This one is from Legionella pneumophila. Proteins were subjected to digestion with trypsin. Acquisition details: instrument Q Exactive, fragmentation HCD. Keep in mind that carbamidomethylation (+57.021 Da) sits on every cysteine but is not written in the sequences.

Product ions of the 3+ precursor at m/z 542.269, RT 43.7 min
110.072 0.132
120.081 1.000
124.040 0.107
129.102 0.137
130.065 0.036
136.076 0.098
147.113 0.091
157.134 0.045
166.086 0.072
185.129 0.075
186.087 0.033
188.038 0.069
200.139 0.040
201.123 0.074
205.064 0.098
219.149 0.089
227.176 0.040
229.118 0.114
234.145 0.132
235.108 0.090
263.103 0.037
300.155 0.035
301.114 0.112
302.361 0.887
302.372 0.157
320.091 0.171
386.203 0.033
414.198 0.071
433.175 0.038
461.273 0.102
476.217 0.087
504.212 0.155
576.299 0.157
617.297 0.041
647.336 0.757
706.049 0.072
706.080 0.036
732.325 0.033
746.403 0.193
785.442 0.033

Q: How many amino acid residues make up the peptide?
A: It contains 15 residues.

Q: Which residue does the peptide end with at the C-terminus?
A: Lysine, written K.

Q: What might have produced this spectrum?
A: GM(+15.99)DIAIDFVADNLSK (prob. 0.99)

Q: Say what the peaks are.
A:
ion	m/z
immonium F	120.08
y1-H2O	129.10
y1	147.11
IA-CO internal	157.13
IA internal	185.13
LS internal	201.12
b2	205.06
DI internal	229.12
y2	234.15
DF-CO internal	235.11
DF internal	263.10
DIA internal	300.16
ADN internal	301.11
b3	320.09
ADNL internal	414.20
b4	433.18
y4	461.27
a5	476.22
b5	504.21
y5	576.30
b6	617.30
y6	647.34
b7	732.33
y7	746.40

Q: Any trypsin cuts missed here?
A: None present.

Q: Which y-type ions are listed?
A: y1, y2, y4, y5, y6 and y7.